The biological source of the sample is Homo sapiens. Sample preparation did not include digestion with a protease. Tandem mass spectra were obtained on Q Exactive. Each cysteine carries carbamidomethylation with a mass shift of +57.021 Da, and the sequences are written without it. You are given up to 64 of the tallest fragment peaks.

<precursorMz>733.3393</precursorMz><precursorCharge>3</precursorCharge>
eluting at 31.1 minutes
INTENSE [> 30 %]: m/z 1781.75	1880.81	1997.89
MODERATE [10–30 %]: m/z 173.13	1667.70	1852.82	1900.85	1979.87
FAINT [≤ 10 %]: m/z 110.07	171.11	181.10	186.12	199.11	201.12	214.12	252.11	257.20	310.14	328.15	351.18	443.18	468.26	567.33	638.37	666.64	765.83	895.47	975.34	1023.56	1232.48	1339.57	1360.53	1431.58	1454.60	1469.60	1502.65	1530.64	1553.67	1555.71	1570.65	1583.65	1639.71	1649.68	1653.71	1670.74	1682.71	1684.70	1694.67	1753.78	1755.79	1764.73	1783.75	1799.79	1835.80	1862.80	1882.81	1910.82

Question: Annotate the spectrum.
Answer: y4 468.26; y5 +V 567.33; y6 +A 638.37; y8 +EQ 895.47; y9 +K 1023.56; y13 1555.71; y14 +D 1670.74; y15 +E 1799.79; y16 +T 1900.85; y17 +P 1997.89; y17+++ 666.64; b2 +SL 201.12; y14-NH3 1653.71; y16-H2O 1882.81; y17-H2O 1979.87; a2 173.13; internal-AV 171.11; internal-PT-H2O 181.10; internal-NV-CO 186.12; internal-PT 199.11; internal-NV 214.12; internal-HN 252.11; internal-PTE-H2O 310.14; internal-PTE 328.15; internal-VHN 351.18; internal-PTED 443.18; immonium H 110.07

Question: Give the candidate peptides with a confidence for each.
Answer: {"SLPTEDCENEKEQAVHNVV": "confident"}